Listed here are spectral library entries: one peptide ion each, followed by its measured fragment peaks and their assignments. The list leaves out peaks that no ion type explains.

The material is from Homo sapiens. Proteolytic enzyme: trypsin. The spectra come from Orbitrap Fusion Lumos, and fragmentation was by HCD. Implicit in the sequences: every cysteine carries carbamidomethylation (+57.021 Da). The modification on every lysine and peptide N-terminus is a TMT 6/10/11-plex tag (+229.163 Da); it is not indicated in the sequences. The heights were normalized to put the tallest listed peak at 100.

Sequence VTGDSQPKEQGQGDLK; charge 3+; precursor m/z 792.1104
[230.170,100] = whole tag
[301.243,15] = a1
[329.240,36] = b1
[376.276,27] = y1
[430.287,12] = b2
[487.307,10] = b3
[489.362,44] = y2
[602.337,42] = b4
[700.885,10] = b9++
[779.459,25] = y10++
[786.439,14] = parent-NH3+++
[817.431,24] = b6
[846.493,12] = y6
[887.000,19] = y12++
[943.484,20] = b14++
[944.511,11] = y13++
[974.537,10] = y7
Est. probability: 0.99

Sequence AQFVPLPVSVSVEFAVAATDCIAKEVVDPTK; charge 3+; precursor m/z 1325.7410
[211.145,2] = int PL
[230.170,18] = whole tag
[266.149,6] = int PVS-H2O
[273.214,3] = a1
[284.161,4] = int PVS
[301.208,9] = b1
[316.149,2] = int SVE
[376.276,12] = y1
[407.264,4] = int VPLP
[429.267,21] = b2
[470.262,2] = int PVSVS
[548.339,12] = a3
[574.376,100] = y3
[576.336,50] = b3
[647.408,15] = a4
[675.402,82] = b4
[689.403,10] = y4
[772.455,4] = b5
[788.471,5] = y5
[857.539,5] = a6
[859.502,8] = y11++
[885.539,36] = b6
[908.507,3] = y12-NH3++
[1016.577,3] = y7
[1038.570,3] = y15++
[1081.653,7] = b8
[1168.677,3] = b9
[1267.764,2] = b10
[1444.868,4] = y9
Est. probability: 0.99

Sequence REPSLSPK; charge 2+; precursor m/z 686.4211
[230.169,25] = whole tag
[376.275,8] = y1
[386.270,22] = b1
[473.327,31] = y2
[487.316,6] = a2
[498.287,8] = b2-NH3
[515.313,13] = b2
[560.359,10] = y3
[673.445,3] = y4
[677.413,14] = parent-H2O++
[677.908,100] = parent-NH3++
[682.368,2] = b4-NH3
[795.454,4] = b5-NH3
[857.528,30] = y6
[871.519,4] = a6
[881.504,4] = b6-H2O
[882.488,8] = b6-NH3
[899.512,8] = b6
[968.558,6] = y7-H2O
[986.572,10] = y7
Est. probability: 0.99